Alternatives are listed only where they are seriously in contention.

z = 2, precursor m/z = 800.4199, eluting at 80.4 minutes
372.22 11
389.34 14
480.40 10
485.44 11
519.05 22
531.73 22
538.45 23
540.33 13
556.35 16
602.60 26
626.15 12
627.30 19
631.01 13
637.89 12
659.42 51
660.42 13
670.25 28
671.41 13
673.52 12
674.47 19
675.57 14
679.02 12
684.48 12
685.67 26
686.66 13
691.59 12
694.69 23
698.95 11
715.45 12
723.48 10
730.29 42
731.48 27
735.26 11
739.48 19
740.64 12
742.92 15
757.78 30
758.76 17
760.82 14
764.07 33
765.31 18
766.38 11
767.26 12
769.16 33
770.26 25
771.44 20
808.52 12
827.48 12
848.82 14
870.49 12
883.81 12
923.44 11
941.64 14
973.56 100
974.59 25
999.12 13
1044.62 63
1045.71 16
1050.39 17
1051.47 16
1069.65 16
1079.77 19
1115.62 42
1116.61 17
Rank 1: EELLAAGDAAGAAALTR - 99%
Calculated mass: 1598.8264 Da
Share of listed intensity explained: 43%
Cleavages seen: 10 of 16
Order not shown by the fragments: E1-L3, D8-A9, L15-R17
Matched peaks: 389.34 -> y3 | 602.60 -> y6 | 659.42 -> y7 | 730.29 -> y8 | 973.56 -> y11 | 1044.62 -> y12 | 1115.62 -> y13 | 372.22 -> b3 | 485.44 -> b4 | 556.35 -> b5 | 627.30 -> b6 | 684.48 -> b7 | 870.49 -> b9 | 941.64 -> b10 | 1069.65 -> b12 | 538.45 -> b5-H2O | 923.44 -> b10-H2O | 660.42 -> y7 iso1 | 974.59 -> y11 iso1 | 1045.71 -> y12 iso1 | 1116.61 -> y13 iso1

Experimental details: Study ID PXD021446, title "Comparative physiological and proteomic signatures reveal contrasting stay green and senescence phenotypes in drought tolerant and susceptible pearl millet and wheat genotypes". Species in the dataset: Triticum aestivum and [Pennisetum] glaucum subsp. monodii. Conditions of this sample: extract: total protein, SDS-PAGE pre-fractionated, in-gel tryptic digest. Proteolytic enzyme: trypsin. Mass spectrometer: LTQ Orbitrap Elite. Fragmentation method: CID. Fragment tolerance: 0.5 m/z.